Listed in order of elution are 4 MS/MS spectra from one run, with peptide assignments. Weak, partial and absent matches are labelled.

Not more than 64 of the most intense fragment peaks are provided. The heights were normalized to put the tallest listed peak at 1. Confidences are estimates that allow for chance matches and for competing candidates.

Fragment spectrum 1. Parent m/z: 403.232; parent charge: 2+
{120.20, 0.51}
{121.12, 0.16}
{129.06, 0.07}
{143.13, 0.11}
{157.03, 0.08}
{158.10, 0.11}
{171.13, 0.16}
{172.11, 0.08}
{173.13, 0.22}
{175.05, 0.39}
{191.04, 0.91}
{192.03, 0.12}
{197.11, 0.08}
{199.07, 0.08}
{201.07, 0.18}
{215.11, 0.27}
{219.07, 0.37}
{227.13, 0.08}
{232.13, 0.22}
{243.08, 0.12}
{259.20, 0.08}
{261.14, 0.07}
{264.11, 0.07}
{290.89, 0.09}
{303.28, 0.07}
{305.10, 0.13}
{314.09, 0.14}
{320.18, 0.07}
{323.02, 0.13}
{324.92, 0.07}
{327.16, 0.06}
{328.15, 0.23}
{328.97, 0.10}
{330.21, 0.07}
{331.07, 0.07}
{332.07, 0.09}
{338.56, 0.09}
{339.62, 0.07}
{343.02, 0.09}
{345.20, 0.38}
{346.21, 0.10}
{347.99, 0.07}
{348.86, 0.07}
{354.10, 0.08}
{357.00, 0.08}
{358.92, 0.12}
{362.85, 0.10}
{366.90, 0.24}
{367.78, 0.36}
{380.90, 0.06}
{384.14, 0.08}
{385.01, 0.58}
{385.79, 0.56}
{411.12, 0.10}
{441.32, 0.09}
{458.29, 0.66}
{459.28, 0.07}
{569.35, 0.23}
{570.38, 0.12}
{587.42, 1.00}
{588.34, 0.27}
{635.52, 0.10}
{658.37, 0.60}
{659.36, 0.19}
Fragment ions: y1 175.05, y2 232.13, y3 345.20, y4 458.29, y5 587.42, y6 658.37, b2 219.07, b3 347.99, y1-NH3 158.10, y2-NH3 215.11, y3-H2O 327.16, y3-NH3 328.15, y5-H2O 569.35, b2-H2O 201.07, a2 191.04, a3 320.18, y4 isotope 459.28, y5 isotope 588.34, y6 isotope 659.36
First choice: FAEILGR [99%]
Modified residues: none
Formula: C37H60N10O10

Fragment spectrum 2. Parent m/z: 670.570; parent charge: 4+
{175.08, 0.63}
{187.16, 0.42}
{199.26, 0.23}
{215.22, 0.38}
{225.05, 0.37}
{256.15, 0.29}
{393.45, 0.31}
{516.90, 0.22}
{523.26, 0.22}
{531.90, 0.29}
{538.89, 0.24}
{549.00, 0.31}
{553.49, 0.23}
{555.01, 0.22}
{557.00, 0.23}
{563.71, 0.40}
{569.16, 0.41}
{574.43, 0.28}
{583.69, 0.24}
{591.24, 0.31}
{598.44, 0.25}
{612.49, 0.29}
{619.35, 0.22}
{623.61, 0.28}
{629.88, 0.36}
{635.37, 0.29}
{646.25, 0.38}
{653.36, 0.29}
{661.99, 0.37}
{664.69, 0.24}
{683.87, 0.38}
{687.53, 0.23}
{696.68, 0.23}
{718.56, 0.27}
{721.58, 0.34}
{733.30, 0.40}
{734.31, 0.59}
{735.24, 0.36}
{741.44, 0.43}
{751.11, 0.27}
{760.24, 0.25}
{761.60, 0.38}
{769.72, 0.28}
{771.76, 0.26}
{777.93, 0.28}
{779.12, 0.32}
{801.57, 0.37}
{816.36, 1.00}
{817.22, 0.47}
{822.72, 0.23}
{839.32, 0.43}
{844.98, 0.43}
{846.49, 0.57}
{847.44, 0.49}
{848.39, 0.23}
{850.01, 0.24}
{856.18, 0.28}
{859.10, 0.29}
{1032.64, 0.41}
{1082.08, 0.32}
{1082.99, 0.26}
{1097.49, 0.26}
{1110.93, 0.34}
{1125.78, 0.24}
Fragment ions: none made
First choice: no reliable match

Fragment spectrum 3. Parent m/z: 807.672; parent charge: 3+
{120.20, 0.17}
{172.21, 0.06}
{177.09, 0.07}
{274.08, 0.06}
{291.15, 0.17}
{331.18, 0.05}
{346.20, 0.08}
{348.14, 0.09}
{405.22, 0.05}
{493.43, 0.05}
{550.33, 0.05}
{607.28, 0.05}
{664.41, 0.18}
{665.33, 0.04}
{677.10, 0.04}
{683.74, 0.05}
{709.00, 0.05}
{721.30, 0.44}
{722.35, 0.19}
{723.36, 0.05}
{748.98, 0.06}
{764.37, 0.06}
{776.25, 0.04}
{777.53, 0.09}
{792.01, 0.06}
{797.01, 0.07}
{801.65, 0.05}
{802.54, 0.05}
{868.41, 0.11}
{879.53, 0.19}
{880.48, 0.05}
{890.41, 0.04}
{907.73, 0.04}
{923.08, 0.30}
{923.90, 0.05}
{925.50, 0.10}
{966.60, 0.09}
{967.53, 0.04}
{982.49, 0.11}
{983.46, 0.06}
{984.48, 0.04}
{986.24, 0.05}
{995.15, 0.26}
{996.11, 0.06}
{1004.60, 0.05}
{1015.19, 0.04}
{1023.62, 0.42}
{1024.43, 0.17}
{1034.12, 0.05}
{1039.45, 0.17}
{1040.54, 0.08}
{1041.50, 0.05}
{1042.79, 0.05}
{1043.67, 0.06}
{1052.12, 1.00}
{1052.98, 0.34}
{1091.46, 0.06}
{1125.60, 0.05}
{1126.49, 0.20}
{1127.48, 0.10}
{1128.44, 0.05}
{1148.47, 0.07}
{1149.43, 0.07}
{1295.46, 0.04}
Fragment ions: b9 890.41, b11 1004.60, b22^2+ 966.60, b23^2+ 995.15, b24^2+ 1023.62, b25^2+ 1052.12
First choice: GYGGGGRREGGGYGGGDGGSYGGGGGGW [90%]
Modified residues: none
Formula: C100H137N35O37

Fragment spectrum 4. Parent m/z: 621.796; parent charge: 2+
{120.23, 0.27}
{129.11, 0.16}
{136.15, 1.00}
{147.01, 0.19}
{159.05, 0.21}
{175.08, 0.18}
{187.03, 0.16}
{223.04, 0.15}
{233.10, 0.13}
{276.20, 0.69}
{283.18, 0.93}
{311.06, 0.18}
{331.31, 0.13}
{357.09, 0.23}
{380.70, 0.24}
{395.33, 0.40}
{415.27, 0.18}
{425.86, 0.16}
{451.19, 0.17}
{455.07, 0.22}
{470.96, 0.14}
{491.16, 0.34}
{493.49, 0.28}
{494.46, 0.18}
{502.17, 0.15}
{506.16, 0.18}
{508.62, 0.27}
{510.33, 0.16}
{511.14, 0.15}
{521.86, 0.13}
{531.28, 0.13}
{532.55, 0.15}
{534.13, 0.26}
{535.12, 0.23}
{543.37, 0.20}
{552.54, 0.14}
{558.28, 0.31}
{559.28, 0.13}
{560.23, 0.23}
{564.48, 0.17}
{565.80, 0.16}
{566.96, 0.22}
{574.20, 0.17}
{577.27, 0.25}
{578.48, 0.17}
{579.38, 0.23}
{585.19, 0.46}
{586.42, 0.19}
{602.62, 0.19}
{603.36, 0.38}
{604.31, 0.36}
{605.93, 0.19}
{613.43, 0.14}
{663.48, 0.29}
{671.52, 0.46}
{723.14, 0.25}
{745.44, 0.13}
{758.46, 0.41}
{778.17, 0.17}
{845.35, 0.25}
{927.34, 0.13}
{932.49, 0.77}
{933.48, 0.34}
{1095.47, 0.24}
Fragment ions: y1 147.01, y3 395.33, y4 558.28, y6 845.35, y7 932.49, y8 1095.47, b2 311.06, y1-H2O 129.11, y2-H2O 276.20, a2 283.18, imm(Y) 136.15, imm(W) 159.05, y4 isotope 559.28, y7 isotope 933.48
First choice: FYSTWYTFK [99%]
Modified residues: none
Formula: C64H79N11O15

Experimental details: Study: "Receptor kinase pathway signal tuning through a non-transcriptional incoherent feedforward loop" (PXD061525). The sample under study is from Arabidopsis thaliana. The study asks how CLE45 peptide signalling through the receptor kinase BAM3 regulates its downstream effector MAKR5 in Arabidopsis vascular development. MAKR5-GFP was immunoprecipitated from wild-type or bam3-2 backgrounds after mock or CLE45 treatment in three experiments (roots, seedlings, VISUAL-assay cotyledons). Interactors and MAKR5 phosphorylation were analysed by LC-MS/MS. Sample conditions: treatment: CLE45 peptide; material: cotyledons (VISUAL assay); dose: 100 nM; time: 30 min treatment; extract: anti-GFP immunoprecipitate, MAKR5 gel band 60-100 kDa. Digestion: trypsin. Mass spectrometer used: Orbitrap Fusion. Fragment tolerance: 0.5 m/z.